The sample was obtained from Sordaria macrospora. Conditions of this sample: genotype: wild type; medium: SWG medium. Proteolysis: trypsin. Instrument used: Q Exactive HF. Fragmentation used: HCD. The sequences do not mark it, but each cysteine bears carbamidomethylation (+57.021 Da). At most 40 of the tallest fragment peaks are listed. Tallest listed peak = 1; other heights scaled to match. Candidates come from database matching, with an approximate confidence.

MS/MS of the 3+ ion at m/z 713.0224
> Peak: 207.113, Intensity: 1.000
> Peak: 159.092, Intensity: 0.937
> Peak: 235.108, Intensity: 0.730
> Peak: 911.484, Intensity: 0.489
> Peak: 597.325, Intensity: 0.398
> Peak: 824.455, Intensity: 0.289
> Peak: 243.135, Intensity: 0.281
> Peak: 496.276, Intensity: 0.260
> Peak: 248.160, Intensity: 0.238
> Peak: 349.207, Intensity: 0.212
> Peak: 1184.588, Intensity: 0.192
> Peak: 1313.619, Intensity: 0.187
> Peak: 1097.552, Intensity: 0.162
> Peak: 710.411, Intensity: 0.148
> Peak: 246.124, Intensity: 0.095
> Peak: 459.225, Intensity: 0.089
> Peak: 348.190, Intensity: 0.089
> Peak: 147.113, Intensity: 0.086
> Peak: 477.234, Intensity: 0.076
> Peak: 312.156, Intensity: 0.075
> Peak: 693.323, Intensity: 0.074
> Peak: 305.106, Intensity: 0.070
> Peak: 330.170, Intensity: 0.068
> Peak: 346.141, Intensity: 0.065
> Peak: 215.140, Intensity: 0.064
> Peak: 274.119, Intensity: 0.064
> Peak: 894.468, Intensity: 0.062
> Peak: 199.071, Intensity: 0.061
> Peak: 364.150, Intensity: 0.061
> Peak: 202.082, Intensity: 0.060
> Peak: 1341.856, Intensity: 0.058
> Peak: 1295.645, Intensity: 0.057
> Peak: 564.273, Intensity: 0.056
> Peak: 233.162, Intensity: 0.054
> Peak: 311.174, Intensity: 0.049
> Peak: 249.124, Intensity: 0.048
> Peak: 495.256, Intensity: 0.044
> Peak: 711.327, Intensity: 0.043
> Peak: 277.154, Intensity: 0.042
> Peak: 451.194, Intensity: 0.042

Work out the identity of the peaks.
147.113 (y(1)); 248.160 (y(2)); 349.207 (y(3)); 496.276 (y(4)); 597.325 (y(5)); 710.411 (y(6)); 824.455 (y(7)); 911.484 (y(8)); 1097.552 (y(9)); 1184.588 (y(10)); 235.108 (b(2)); 348.190 (b(3)); 477.234 (b(4)); 564.273 (b(5)); 711.327 (b(6)); 1313.619 (b(11)); 894.468 (y(8)-NH3); 1295.645 (y(11)-H2O); 459.225 (b(4)-H2O); 693.323 (b(6)-H2O); 207.113 (a(2)); 202.082 (internal SN); 215.140 (internal LT); 243.135 (internal LE); 246.124 (internal SW-CO); 249.124 (internal TF); 274.119 (internal SW); 277.154 (internal YL); 346.141 (internal ESF-H2O); 364.150 (internal ESF); 159.092 (W immonium)

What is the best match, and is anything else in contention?
AYLESFIESWSNLTFTTK
Chance of being right: 0.99

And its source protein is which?
Probable enoyl-CoA hydratase, mitochondrial (SMACR_02210, A0A8S8ZMR8), residues 119 to 136.

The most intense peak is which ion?
mz=207.113; ion=a(2); description=the first 2 residues (AY), charge 1+, minus CO

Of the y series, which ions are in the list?
y1, y2, y3, y4, y5, y6, y7, y8, y9 and y10.